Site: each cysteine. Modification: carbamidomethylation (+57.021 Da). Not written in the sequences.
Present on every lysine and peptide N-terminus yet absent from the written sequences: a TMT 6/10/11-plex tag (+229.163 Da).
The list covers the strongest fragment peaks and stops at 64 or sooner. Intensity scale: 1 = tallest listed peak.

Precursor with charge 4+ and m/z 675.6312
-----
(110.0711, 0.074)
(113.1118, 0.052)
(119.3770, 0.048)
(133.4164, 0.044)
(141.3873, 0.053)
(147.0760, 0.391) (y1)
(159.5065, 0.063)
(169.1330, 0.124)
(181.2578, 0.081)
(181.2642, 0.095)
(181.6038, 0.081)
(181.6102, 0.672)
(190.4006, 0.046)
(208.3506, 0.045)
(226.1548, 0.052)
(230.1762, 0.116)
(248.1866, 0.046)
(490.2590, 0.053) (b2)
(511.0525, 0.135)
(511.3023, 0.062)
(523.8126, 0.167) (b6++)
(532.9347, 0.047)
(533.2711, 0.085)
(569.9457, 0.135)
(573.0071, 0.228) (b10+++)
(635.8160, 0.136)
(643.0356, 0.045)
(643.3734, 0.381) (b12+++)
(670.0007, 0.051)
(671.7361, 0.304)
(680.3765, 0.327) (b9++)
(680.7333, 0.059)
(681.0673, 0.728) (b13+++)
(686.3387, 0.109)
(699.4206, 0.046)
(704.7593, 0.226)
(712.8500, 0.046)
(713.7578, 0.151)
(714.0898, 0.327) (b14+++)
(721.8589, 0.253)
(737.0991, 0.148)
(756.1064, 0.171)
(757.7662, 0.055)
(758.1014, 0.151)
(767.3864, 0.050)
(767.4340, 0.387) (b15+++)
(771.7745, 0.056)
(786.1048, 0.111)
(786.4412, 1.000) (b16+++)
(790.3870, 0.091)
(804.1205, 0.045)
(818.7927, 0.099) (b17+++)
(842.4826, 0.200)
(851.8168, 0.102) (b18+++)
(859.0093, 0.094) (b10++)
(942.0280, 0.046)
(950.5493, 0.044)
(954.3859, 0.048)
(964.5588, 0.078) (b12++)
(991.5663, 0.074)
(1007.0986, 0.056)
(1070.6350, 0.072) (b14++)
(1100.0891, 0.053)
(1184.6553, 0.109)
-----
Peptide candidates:
1. MEAAGKPTDKPNLVCGPVQ | 98%
Chemical formula: C109[13C]12H202N27[15N]3O34S2 | Precursor mass error: +7.5 ppm | Share of listed intensity explained: 47% | Residues whose order the peaks leave open: M1-E2, A3-K6, P7-D9, P11-N12

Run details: Derived from Escherichia coli. Recorded for this sample: strain: DH5-alpha; material: cell lysate digest; medium: LB broth. Proteins were subjected to digestion with trypsin. The instrument was Orbitrap Fusion, and the fragmentation method was HCD.